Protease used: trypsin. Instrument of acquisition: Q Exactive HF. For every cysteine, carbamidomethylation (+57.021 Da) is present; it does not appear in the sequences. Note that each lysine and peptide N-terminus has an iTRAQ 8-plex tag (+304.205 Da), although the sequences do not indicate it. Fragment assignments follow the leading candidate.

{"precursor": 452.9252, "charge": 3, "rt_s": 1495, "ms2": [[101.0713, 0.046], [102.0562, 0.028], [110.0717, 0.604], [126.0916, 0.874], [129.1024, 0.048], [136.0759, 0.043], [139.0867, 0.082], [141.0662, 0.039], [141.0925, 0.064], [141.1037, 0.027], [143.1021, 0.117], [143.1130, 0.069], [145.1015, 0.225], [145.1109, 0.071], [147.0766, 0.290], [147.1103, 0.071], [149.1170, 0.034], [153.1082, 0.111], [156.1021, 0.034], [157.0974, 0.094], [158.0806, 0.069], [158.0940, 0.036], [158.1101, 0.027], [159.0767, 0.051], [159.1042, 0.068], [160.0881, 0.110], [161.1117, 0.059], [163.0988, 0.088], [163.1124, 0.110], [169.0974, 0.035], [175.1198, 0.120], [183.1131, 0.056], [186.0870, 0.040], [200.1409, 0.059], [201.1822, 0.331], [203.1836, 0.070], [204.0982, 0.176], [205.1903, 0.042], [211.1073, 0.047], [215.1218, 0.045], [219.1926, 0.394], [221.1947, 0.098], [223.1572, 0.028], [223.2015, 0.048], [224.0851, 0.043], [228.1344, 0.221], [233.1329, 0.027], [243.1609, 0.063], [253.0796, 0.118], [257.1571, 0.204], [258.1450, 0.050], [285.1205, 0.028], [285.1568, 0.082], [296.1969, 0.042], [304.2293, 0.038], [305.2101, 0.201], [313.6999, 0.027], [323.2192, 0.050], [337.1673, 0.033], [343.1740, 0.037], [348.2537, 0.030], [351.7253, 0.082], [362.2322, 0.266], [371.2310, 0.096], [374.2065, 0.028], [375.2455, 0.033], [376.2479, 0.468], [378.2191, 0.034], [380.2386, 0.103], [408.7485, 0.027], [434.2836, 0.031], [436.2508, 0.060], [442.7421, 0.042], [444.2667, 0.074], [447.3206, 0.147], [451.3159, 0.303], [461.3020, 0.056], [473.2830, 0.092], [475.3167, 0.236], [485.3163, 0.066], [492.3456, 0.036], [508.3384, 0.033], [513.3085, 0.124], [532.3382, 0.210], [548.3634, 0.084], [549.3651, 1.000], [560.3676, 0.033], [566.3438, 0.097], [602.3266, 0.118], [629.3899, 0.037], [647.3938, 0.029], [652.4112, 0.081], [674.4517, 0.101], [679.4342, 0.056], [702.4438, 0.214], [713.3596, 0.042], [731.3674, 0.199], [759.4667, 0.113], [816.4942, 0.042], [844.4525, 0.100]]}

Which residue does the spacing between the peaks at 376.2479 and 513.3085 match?
Observed 137.0606, residue mass 137.0589, matched to histidine (H).

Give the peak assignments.
mz,ion
102.06,Imm-E
110.07,Imm-H
158.09,y(1)-NH3
175.12,y(1)
257.16,b(2)²⁺
305.21,cleaved tag
313.70,b(3)²⁺
343.17,y(3)-NH3
348.25,a(1)
376.25,b(1)
378.22,b(4)²⁺
442.74,b(5)²⁺
473.28,y(4)
485.32,a(2)
513.31,b(2)
602.33,y(5)
713.36,y(6)-H2O
731.37,y(6)
844.45,y(7)

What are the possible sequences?
  AHLEELNAR [0.98]

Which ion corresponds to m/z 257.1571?
Assignment for m/z 257.1571: b(2)²⁺, i.e. the first 2 residues (AH), charge 2+.